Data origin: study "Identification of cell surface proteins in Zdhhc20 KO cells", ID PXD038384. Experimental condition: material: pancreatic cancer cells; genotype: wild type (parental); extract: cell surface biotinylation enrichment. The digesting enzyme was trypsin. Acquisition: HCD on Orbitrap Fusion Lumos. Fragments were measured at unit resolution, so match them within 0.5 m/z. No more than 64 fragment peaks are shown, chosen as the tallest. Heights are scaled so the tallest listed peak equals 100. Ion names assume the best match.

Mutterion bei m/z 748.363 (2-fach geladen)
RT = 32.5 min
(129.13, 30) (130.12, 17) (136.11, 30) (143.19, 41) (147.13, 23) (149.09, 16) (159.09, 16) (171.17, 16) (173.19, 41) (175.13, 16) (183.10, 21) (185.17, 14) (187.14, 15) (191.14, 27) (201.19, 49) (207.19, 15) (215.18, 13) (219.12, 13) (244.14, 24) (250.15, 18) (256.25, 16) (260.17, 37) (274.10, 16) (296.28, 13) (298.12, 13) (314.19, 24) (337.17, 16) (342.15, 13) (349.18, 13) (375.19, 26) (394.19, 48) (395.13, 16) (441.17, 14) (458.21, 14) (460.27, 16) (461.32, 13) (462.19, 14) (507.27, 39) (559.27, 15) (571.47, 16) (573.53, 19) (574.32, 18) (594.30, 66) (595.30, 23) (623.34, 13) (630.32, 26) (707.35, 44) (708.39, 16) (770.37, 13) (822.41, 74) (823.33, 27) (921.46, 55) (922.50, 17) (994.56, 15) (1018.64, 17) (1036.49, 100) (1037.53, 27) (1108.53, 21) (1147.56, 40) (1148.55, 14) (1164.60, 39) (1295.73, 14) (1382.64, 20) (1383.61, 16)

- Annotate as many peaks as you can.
  y1-H2O+ = 129.13, y1+ = 147.13, a2+ = 173.19, b2-H2O+ = 183.10, b2+ = 201.19, y2+ = 250.15, b3-H2O+ = 314.19, y3+ = 337.17, y4+ = 394.19, y4+ M+1 = 395.13, b4+ = 460.27, y5+ = 507.27, y6+ = 594.30, y6+ M+1 = 595.30, y7+ = 707.35, y7+ M+1 = 708.39, y8+ = 822.41, y8+ M+1 = 823.33, y9+ = 921.46, y9+ M+1 = 922.50, y10+ = 1036.49, y10+ M+1 = 1037.53, y11-NH3+ = 1147.56, y11-NH3+ M+1 = 1148.55, y11+ = 1164.60, y12+ = 1295.73, y13+ = 1382.64, y13+ M+1 = 1383.61

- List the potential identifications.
  ISMQDVDLSLGSCK
P(correct): 99%

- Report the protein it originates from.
  AHNAK nucleoprotein (Ahnak, E9Q616), residues 506 to 519.